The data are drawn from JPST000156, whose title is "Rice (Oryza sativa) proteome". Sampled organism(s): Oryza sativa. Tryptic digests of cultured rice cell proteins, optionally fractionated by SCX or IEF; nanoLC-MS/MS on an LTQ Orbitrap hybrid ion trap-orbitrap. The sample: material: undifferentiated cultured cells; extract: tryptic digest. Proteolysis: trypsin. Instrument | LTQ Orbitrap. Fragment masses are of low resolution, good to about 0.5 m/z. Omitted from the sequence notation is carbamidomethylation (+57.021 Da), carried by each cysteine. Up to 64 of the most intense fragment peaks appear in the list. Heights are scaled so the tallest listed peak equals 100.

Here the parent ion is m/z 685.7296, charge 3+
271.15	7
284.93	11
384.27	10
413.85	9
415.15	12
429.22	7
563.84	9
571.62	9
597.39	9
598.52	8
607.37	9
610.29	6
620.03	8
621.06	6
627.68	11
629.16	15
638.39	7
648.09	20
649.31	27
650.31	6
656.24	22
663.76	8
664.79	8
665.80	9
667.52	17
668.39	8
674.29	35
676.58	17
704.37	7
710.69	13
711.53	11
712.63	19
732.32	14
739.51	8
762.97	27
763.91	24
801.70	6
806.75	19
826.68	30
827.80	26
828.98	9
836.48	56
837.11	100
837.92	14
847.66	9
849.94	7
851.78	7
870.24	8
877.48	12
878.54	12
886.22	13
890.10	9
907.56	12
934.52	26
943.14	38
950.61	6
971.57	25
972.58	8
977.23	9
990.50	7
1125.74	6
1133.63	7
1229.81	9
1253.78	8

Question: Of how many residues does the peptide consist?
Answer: The peptide has 19 residues.

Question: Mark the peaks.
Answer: 826.68 y7; 413.85 y7 2+; 1125.74 y10 +GNK; 1253.78 y11 +K; 627.68 y11 2+; 656.24 y12 2+ +G; 712.63 y13 2+ +I; 762.97 y14 2+ +T; 836.48 y15 2+ +F; 886.22 y16 2+ +V; 943.14 y17 2+ +N; 629.16 y17 3+; 971.57 y18 2+ +G; 384.27 b4; 1229.81 b12; 663.76 b13 2+ +P; 806.75 b15 2+ +WV; 849.94 b16 2+ +S

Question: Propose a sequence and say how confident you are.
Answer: LGNVFTIGKGNKPWVSLPK
Certainty: very strong, 99%

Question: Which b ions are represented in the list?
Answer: b4, b12, b13, b15 and b16.

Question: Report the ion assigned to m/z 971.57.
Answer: The peak at m/z 971.57 belongs to y18 2+, i.e. the last 18 residues (GNVFTIGKGNKPWVSLPK), charge 2+.

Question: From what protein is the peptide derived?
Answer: Small ribosomal subunit protein eS4 (RPS4, P49398), residues 222 to 240; the same sequence is also encoded elsewhere (other genes: 1).